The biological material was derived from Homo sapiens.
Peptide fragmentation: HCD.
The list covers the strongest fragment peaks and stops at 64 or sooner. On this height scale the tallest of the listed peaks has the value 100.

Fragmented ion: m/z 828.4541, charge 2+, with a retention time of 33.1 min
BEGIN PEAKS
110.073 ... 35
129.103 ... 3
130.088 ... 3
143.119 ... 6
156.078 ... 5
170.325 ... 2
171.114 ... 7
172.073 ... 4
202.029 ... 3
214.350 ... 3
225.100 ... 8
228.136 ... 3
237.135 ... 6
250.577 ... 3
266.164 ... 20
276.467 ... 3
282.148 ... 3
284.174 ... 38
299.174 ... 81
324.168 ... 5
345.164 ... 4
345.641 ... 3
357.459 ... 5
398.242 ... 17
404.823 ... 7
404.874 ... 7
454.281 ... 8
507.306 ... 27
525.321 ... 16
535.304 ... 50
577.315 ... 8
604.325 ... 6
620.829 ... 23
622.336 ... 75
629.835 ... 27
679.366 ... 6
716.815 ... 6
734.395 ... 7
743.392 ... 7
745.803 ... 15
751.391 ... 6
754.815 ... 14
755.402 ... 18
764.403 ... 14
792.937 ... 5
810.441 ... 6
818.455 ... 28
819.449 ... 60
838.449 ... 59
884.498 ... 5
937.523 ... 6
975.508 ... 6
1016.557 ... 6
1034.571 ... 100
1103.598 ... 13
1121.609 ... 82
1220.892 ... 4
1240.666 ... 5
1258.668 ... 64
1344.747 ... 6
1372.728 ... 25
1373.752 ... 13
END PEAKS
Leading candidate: AVQVHSPVPSEAGIHK, confident
Modified residues: none
Formula: C73H118N22O22
Precursor error: +8.8 ppm
Share of listed intensity explained: 87%
Measured neutral mass: 1654.894 Da
Stretches of unproven order: P9-E11, G13-I14
Assigned peaks: y10 1034.57, y11 1121.61, b3 299.17, b6 622.34, y12 1258.67, p-H2O 2+ 819.45, y8 838.45, b5 535.30, y2 284.17, imm(H) 110.07, b8 818.46, a5 507.31, y12 2+ 629.84, b14 1372.73, y12-H2O 2+ 620.83, y2-H2O 266.16, b15 2+ 755.40, b4 398.24, y5 525.32, y11-H2O 1103.60, internal HS 225.10, y4 454.28, b2 171.11, y14 2+ 743.39, y14-H2O 2+ 734.40, y10-H2O 1016.56, y13 2+ 679.37, y9 937.52, b6-H2O 604.33, internal VH 237.14, a2 143.12, a14 1344.75, y12-H2O 1240.67, internal VHS 324.17, y15 2+ 792.94, internal VQ 228.14, y1-NH3 130.09, y1-H2O 129.10, b3-NH3 282.15